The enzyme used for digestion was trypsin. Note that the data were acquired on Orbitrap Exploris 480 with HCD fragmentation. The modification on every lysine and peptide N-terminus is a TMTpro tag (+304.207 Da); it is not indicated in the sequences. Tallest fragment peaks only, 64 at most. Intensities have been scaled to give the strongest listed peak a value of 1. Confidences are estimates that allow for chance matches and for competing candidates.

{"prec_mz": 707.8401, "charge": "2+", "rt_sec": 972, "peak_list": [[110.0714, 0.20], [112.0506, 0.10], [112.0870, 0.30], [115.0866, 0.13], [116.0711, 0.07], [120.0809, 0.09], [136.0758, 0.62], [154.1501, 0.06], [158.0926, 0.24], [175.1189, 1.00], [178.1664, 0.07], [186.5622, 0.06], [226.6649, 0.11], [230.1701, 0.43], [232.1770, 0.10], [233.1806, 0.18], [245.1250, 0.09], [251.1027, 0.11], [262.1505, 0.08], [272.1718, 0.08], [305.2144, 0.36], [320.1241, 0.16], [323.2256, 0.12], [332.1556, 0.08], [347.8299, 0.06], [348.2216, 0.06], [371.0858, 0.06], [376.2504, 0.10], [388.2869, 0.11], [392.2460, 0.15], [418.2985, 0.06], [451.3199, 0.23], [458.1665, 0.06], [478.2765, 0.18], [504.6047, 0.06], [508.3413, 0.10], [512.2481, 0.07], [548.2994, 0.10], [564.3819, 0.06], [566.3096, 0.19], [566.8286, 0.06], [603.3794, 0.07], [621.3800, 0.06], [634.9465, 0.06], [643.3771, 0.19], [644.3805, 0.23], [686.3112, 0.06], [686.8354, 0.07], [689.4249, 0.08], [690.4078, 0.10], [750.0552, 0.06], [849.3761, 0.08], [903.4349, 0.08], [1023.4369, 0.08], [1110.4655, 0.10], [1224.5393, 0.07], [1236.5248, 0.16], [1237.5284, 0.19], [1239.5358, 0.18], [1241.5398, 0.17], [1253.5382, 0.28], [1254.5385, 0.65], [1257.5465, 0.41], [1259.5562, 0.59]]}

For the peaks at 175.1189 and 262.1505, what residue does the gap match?
A gap of 87.0316 fits serine (S), residue mass 87.0320.

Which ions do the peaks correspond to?
175.1189  y1 +R
262.1505  y2 +S
512.2481  y4 +YS
686.3112  y6 +SS
849.3761  y7 +Y
1023.4369  y9 +SS
392.2460  b1 +S
566.3096  b3 +SS
903.4349  b6 +YSS
158.0926  y1-NH3
245.1250  y2-NH3
332.1556  y3-NH3
548.2994  b3-H2O
112.0870  R-NH3 immonium
136.0758  Y immonium
305.2144  tag ion

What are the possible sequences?
SSSYSSYSSR, high

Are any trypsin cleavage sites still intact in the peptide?
No site was missed.